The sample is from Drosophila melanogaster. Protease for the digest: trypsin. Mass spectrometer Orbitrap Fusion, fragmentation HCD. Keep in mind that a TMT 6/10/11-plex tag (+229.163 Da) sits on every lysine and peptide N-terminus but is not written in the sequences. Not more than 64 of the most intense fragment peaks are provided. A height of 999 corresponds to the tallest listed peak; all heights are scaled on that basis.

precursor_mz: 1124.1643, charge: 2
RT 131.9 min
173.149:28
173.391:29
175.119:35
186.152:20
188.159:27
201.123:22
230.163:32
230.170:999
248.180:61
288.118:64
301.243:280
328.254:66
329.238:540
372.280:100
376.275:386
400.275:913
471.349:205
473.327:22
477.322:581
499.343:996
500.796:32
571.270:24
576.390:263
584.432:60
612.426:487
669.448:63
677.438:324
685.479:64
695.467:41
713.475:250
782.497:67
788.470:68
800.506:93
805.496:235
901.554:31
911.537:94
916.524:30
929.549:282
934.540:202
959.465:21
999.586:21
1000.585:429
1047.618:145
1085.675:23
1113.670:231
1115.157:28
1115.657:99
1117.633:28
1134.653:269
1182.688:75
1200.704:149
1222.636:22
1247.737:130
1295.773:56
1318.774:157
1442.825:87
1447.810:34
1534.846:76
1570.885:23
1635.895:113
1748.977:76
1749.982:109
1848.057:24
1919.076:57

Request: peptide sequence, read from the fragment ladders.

The precursor is at m/z 1124.1643, its charge is 2+, and its neutral mass is 2246.314 Da.

Start at 19.018 (water plus a proton) and follow the y series from the C-terminus:
y1 376.275: +357.257 = K(+229.16)
y2 477.322: +101.047 = T
y3 576.390: +99.068 = V
y4 677.438: +101.048 = T
y5 805.496: +128.058 = Q
y6 934.540: +129.044 = E
y7 1047.618: +113.078 = L/I
y8 1134.653: +87.035 = S
y9 1247.737: +113.084 = L/I
y10 1318.774: +71.037 = A
y11 1447.810: +129.036 = E
y12 1534.846: +87.036 = S
y13 1635.895: +101.049 = T
y14 1748.977: +113.082 = L/I
y15 1848.057: +99.080 = V
y16 1919.076: +71.019 = A
Last y -> MH+ (whole peptide): 328.25 = V with the terminal +229.16

b fragments, read from the N-terminus, starting with one proton (1.007):
b1 329.238: +328.231 = V with the terminal +229.16
b2 400.275: +71.037 = A
b3 499.343: +99.068 = V
b4 612.426: +113.083 = L/I
b5 713.475: +101.049 = T
b6 800.506: +87.031 = S
b7 929.549: +129.043 = E
b8 1000.585: +71.036 = A
b9 1113.670: +113.085 = L/I
b10 1200.704: +87.034 = S
b12 1442.825: +242.121 = a gap that could be E + L/I, or N + Q
b13 1570.885: +128.060 = Q

Matched to VAVLTSEALSLEQTVTK, 2246.314 Da calc. The steps do not tell L from I, so the letters chosen there are not shown by the ladders.

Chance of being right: 99%
Assignments: 201.123 -> int. LS; 230.170 -> cleaved tag; 288.118 -> int. SEA; 301.243 -> a1; 329.238 -> b1; 372.280 -> a2; 376.275 -> y1; 400.275 -> b2; 471.349 -> a3; 477.322 -> y2; 499.343 -> b3; 576.390 -> y3; 584.432 -> a4; 612.426 -> b4; 677.438 -> y4; 685.479 -> a5; 695.467 -> b5-H2O; 713.475 -> b5; 782.497 -> b6-H2O; 788.470 -> y5-NH3; 800.506 -> b6; 805.496 -> y5; 901.554 -> a7; 911.537 -> b7-H2O; 916.524 -> y6-H2O; 929.549 -> b7; 934.540 -> y6; 1000.585 -> b8; 1047.618 -> y7; 1085.675 -> a9; 1113.670 -> b9; 1115.157 -> precursor-H2O²⁺; 1115.657 -> precursor-NH3²⁺; 1117.633 -> y8-NH3; 1134.653 -> y8; 1182.688 -> b10-H2O; 1200.704 -> b10; 1247.737 -> y9; 1295.773 -> b11-H2O; 1318.774 -> y10; 1442.825 -> b12; 1447.810 -> y11; 1534.846 -> y12; 1570.885 -> b13; 1635.895 -> y13; 1748.977 -> y14; 1749.982 -> y14 M+1; 1848.057 -> y15; 1919.076 -> y16